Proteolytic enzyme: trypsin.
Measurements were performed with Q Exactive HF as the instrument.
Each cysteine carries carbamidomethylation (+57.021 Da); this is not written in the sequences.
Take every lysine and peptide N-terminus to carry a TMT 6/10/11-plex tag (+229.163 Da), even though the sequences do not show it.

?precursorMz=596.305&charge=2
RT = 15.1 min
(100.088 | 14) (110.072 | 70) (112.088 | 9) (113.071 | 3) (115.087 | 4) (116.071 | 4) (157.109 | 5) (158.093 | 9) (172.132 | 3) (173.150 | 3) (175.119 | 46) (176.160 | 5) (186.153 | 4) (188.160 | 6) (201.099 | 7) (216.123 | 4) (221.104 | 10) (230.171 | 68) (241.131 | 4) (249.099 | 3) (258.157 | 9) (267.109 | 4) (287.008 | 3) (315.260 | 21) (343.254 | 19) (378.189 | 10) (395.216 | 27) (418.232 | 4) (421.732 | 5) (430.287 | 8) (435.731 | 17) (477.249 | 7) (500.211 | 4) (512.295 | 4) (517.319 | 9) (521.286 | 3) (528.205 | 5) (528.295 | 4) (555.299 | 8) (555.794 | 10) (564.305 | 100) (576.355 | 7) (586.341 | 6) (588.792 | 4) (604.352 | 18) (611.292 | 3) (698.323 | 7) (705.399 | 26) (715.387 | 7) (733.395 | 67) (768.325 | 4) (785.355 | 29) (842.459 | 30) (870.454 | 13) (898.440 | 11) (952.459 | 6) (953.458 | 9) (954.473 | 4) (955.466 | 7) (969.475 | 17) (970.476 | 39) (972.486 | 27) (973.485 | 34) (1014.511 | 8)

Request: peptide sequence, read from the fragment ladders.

Converting the precursor at m/z 596.305 (2+) to neutral mass gives 1190.595 Da.

b series, read from the N-terminus, starting from a proton (1.007):
b1 343.254: +342.247 = L/I with the terminal +229.16
b2 430.287: +87.033 = S
b3 517.319: +87.032 = S
b4 604.352: +87.033 = S
b5 733.395: +129.043 = E
b6 870.454: +137.059 = H
The whole peptide (MH+ - H2O) lies 303.14 above the last b ion, matching a gap, perhaps M(+15.99) + R

From these steps alone: LSSSEH[gap 303.14]. L is written for L/I.

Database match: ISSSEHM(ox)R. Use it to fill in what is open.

303.14: M(ox)R, 303.137 by calculation
Total: 1190.592 Da calculated, 1190.595 Da from the precursor.

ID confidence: firm, 99%
Peak labels: y1 (175.119) | b1 (343.254) | b2 (430.287) | b3 (517.319) | b4 (604.352) | b5 (733.395) | b6 (870.454) | b6++ (435.731) | y1-H2O (157.109) | y1-NH3 (158.093) | y2-CH4SO (258.157) | y3-CH4SO (395.216) | y5-CH4SO (611.292) | y6-CH4SO (698.323) | y7-CH4SO (785.355) | b4-H2O (586.341) | b5-H2O (715.387) | a1 (315.260) | a4 (576.355) | a5 (705.399) | a6 (842.459) | precursor-CH4SO++ (564.305) | imm(H) (110.072) | imm(R-NH3) (112.088) | tag ion (230.171)